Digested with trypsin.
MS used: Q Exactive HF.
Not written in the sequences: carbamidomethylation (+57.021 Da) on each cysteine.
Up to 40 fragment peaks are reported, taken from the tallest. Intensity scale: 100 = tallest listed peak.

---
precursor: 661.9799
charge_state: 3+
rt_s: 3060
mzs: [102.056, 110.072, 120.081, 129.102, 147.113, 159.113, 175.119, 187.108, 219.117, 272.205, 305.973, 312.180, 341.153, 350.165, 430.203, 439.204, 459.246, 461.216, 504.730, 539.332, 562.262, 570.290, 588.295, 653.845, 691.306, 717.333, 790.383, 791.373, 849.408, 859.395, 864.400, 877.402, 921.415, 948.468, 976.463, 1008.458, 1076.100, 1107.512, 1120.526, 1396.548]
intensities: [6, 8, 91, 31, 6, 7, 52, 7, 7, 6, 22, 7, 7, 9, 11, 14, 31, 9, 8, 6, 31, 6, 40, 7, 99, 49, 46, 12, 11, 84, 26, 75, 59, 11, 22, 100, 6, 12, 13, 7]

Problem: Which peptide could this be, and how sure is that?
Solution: (ac)-ARYEEVSVSGFEEFHR, 99%

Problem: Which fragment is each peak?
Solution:
- y_1+, 175.119
- y_2+, 312.180
- y_3+, 459.246
- y_4+, 588.295
- y_5+, 717.333
- y_6+, 864.400
- y_7+, 921.415
- y_7++, 461.216
- y_8+, 1008.458
- y_8++, 504.730
- y_9+, 1107.512
- b_4+, 562.262
- b_5+, 691.306
- b_6+, 790.383
- b_7+, 877.402
- b_7++, 439.204
- b_8+, 976.463
- b_10+, 1120.526
- y_5-H2O++, 350.165
- b_7-H2O+, 859.395
- b_7-H2O++, 430.203
- a_7+, 849.408
- int. VS-CO, 159.113
- int. VS, 187.108
- immonium E, 102.056
- immonium H, 110.072
- immonium F, 120.081

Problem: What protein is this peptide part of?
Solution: Thioredoxin domain-containing protein 17 (TXNDC17, Q9BRA2), residues 2 to 17.

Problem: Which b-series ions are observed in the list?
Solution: b4, b5, b6, b7, b8 and b10.

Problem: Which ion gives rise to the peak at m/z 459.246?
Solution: m/z 459.246 corresponds to y_3+, i.e. the last 3 residues (FHR), charge 1+.

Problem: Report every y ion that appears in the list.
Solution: y1, y2, y3, y4, y5, y6, y7, y8 and y9.